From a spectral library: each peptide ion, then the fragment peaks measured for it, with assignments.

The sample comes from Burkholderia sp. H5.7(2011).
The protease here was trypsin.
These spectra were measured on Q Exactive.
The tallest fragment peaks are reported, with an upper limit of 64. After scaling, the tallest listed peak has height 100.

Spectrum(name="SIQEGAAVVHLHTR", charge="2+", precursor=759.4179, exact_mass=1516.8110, msms={127.087: 11.01, 129.103: 17.04, 173.129: (71.55, "a_2+"), 175.119: (21.99, "y_1+"), 201.124: (30.69, "b_2+"), 207.962: 7.33, 207.986: 15.73, 230.115: (6.25, "internal-QE-CO"), 240.099: (5.51, "internal-QE-H2O"), 241.083: 6.65, 258.109: (28.60, "internal-QE"), 276.168: (7.14, "y_2+"), 301.187: (37.76, "a_3+"), 303.663: 10.05, 315.129: (10.59, "internal-QEG"), 327.169: 14.75, 329.182: (27.97, "b_3+"), 344.193: 36.86, 369.141: 12.83, 413.225: (34.62, "y_3+"), 426.199: 6.05, 440.178: 4.82, 462.220: 77.30, 497.238: (6.24, "b_5-H2O+"), 526.309: (27.11, "y_4+"), 530.807: (15.43, "y_10++"), 533.260: 19.33, 539.245: 6.06, 543.314: 4.93, 568.278: (12.90, "b_6-H2O+"), 586.295: 12.16, 595.328: (11.96, "y_11++"), 639.313: (5.49, "b_7-H2O+"), 641.343: 5.77, 650.349: (27.99, "y_12-H2O++"), 650.844: (54.86, "y_12-NH3++"), 653.362: 15.68, 657.325: (12.70, "b_7+"), 659.354: (33.22, "y_12++"), 663.370: (63.08, "y_5+"), 666.352: 5.42, 674.867: 18.83, 715.904: (15.03, "y_13++"), 741.425: 16.02, 750.401: (14.83, "precursor-H2O++"), 756.391: (11.47, "b_8+"), 762.437: (66.94, "y_6+"), 772.433: 4.96, 861.506: (55.82, "y_7+"), 932.547: (62.15, "y_8+"), 957.502: 11.76, 992.518: (10.77, "b_10+"), 1001.510: 5.04, 1003.584: (30.15, "y_9+"), 1058.526: 6.31, 1060.605: (100.00, "y_10+"), 1105.600: (5.31, "b_11+"), 1128.593: 4.83, 1129.603: 5.59, 1156.575: 4.96, 1171.642: (4.98, "y_11-H2O+"), 1189.652: (72.31, "y_11+"), 1300.678: (7.00, "y_12-NH3+"), 1317.701: (28.09, "y_12+")})
Match confidence: 0.99

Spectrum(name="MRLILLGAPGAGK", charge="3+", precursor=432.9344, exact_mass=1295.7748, msms={101.071: 4.71, 120.081: 14.04, 129.103: (11.60, "y_1-H2O+"), 130.086: (3.20, "y_1-NH3+"), 136.076: 6.42, 143.118: (3.11, "internal-LG-CO"), 147.113: (6.85, "y_1+"), 155.081: (8.95, "internal-PG"), 171.113: (5.00, "internal-LG"), 175.120: 7.27, 186.124: (4.04, "y_2-H2O+"), 199.180: (7.60, "internal-LI-CO"), 201.124: 7.62, 204.135: (15.38, "y_2+"), 207.937: 6.12, 215.127: (27.98, "y_5++"), 226.119: (10.78, "internal-GAP"), 227.175: (3.53, "internal-LI"), 243.665: 6.33, 255.146: 7.48, 271.122: (3.89, "b_2-NH3+"), 275.171: (10.88, "y_3+"), 283.140: (9.73, "internal-GAPG"), 288.148: (6.79, "b_2+"), 300.206: 7.15, 301.150: 9.69, 332.193: (18.24, "y_4+"), 334.710: 4.68, 354.176: 3.78, 356.749: 3.44, 373.239: (3.02, "a_3+"), 383.238: 6.97, 383.734: 3.82, 384.206: (3.44, "b_3-NH3+"), 385.258: 3.18, 390.226: 4.79, 401.234: (9.16, "b_3+"), 411.238: 13.01, 418.216: 11.09, 429.246: (100.00, "y_5+"), 472.292: 12.24, 477.742: 6.07, 486.324: (15.50, "a_4+"), 500.285: (7.71, "y_6+"), 503.310: 21.97, 513.332: 4.51, 514.318: (52.25, "b_4+"), 531.304: 33.94, 557.305: (52.25, "y_7+"), 571.352: 8.18, 599.408: (27.78, "a_5+"), 605.306: 3.65, 627.402: (79.93, "b_5+"), 668.411: 26.25, 670.390: (12.92, "y_8+"), 684.426: 6.60, 712.486: (4.29, "a_6+"), 740.482: (5.44, "b_6+"), 755.454: 3.74, 765.455: 4.11, 769.508: (3.65, "a_7+"), 797.507: (29.27, "b_7+"), 840.551: (8.31, "a_8+"), 868.550: (5.23, "b_8+")})
Match confidence: 0.99

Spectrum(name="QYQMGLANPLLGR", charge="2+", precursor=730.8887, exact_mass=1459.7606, msms={101.071: (45.39, "a_1+"), 120.081: 45.12, 129.102: 11.77, 136.076: (12.56, "imm Y"), 157.133: 23.00, 165.102: 16.05, 175.118: (27.08, "y_1+"), 185.129: 12.89, 232.140: (29.98, "y_2+"), 246.124: 24.84, 247.106: 42.50, 264.134: (43.75, "a_2+"), 274.118: (36.74, "b_2-H2O+"), 275.101: (14.49, "b_2-NH3+"), 275.127: 7.47, 276.135: 21.28, 292.128: (24.79, "b_2+"), 303.687: 14.12, 345.225: (7.27, "y_3+"), 402.175: (22.05, "b_3-H2O+"), 403.161: (61.91, "b_3-NH3+"), 420.186: (31.08, "b_3+"), 421.750: 5.23, 422.249: 6.67, 531.297: 5.14, 534.204: (6.68, "b_4-NH3+"), 545.314: 19.01, 555.361: (38.01, "y_5+"), 556.365: 41.99, 577.323: 7.10, 591.220: (11.91, "b_5-NH3+"), 592.224: 14.97, 593.222: 18.37, 658.394: 4.75, 669.408: (23.82, "y_6+"), 670.407: 30.66, 674.362: 12.12, 690.843: 6.30, 714.371: 14.11, 722.882: 100.00, 740.439: (41.48, "y_7+"), 741.443: 61.28, 747.853: 4.77, 748.357: 14.36, 786.448: 15.53, 803.882: 5.04, 812.388: 5.63, 843.393: 5.76, 853.517: (13.96, "y_8+"), 854.525: 24.73, 873.482: 18.77, 910.547: (48.46, "y_9+"), 911.549: 78.91, 912.550: 81.79, 974.527: 4.97, 1041.577: (12.36, "y_10+"), 1042.590: 56.59, 1043.592: 87.45, 1044.579: 18.97, 1061.568: 6.87, 1154.613: 19.23, 1170.654: 20.70, 1171.649: 68.46, 1176.581: 13.37})
Match confidence: 0.99